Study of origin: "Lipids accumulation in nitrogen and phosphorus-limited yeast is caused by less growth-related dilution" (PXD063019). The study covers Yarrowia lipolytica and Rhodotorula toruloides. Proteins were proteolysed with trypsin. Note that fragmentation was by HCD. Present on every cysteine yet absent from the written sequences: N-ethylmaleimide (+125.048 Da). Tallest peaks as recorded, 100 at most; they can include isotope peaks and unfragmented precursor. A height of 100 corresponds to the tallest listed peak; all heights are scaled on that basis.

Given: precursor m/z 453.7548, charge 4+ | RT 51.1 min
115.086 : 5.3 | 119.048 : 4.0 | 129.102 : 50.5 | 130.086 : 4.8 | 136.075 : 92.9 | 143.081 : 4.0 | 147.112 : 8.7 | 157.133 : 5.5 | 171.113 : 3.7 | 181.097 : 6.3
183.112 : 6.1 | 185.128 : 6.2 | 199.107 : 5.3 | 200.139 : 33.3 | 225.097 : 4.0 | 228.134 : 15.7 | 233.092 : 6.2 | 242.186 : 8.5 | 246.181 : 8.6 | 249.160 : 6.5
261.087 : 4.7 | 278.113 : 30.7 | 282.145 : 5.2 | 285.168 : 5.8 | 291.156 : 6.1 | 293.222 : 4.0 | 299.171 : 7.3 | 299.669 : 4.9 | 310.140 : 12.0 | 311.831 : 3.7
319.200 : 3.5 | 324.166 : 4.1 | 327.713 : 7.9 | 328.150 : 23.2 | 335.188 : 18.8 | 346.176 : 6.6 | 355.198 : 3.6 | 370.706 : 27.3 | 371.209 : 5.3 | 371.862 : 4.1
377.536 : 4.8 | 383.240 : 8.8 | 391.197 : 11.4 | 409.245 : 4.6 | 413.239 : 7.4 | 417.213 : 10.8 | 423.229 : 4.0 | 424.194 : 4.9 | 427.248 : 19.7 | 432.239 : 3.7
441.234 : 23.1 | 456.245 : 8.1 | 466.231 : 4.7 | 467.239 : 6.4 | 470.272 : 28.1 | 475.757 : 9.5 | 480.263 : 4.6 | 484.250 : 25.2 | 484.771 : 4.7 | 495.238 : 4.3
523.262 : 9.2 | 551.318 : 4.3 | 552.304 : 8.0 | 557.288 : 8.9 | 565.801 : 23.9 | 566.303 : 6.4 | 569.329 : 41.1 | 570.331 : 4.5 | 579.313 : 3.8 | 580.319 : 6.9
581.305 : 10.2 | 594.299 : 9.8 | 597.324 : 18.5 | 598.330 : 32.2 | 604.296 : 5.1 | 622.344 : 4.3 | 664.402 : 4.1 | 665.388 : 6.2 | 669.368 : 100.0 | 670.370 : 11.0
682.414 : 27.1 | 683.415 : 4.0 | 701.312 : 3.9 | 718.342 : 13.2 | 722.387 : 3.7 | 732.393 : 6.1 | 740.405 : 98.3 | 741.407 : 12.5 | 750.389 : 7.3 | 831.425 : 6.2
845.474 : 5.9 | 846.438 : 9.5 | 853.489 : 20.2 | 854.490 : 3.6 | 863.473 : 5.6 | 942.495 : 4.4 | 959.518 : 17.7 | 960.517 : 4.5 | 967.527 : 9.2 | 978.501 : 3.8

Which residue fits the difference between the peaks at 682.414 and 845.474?
Gap 163.060: tyrosine (Y), residue mass 163.063.

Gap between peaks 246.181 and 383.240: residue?
Spacing 137.059 -> histidine (H), residue mass 137.059.

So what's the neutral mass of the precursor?
First m/z − 1.00728, then × 4: 1810.990 Da.

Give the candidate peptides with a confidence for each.
IKPTEIYNLAAQSHVK
Confidence in the match: very high
Alternative assignments: none found

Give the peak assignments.
mz,ion
115.086,AA-CO internal
129.102,y1-H2O+
130.086,y1-NH3+
136.075,Imm-Y
143.081,AA internal
147.112,y1+
157.133,LA-CO internal
171.113,PT-CO internal
181.097,PT-H2O internal
185.128,LA internal
199.107,PT internal
200.139,NL-CO internal
225.097,SH internal
228.134,NL internal
242.186,b2+
246.181,y2+
278.113,YN internal
285.168,b5++
291.156,y5-NH3++
299.171,NLA internal
299.669,y5++
310.140,PTE-H2O internal
324.166,SHV internal
328.150,PTE internal
335.188,y6++
370.706,y7++
371.209,y7++ isotope
377.536,y10+++
383.240,y3+
391.197,IYN internal
424.194,AQSH internal
427.248,y8++
441.234,PTEI internal
456.245,KPTE internal
470.272,y4+
475.757,y9-NH3++
480.263,b8++
551.318,b5-H2O+
552.304,b5-NH3+
557.288,y10-NH3++
565.801,y10++
566.303,y10++ isotope
569.329,b5+
570.331,b5+ isotope
580.319,y5-H2O+
581.305,y5-NH3+
598.330,y5+
604.296,PTEIY internal
622.344,y11++
664.402,b6-H2O+
665.388,b6-NH3+
669.368,y6+
670.370,y6+ isotope
682.414,b6+
683.415,b6+ isotope
718.342,PTEIYN internal
722.387,y7-H2O+
740.405,y7+
741.407,y7+ isotope
845.474,b7+
853.489,y8+
854.490,y8+ isotope
942.495,b8-NH3+
959.518,b8+
960.517,b8+ isotope
967.527,y9+

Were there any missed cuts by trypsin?
The peptide contains none.

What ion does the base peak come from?
m/z 669.368, ion y6+, the last 6 residues (AQSHVK), charge 1+.

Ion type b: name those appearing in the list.
b2, b5, b6, b7 and b8.

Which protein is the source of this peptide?
GDP-mannose 4,6-dehydratase (Rt10032_c13g5010, A0A511KKU5, Rhodotorula toruloides), residues 113 to 128; it is shared, with other genes numbering 3.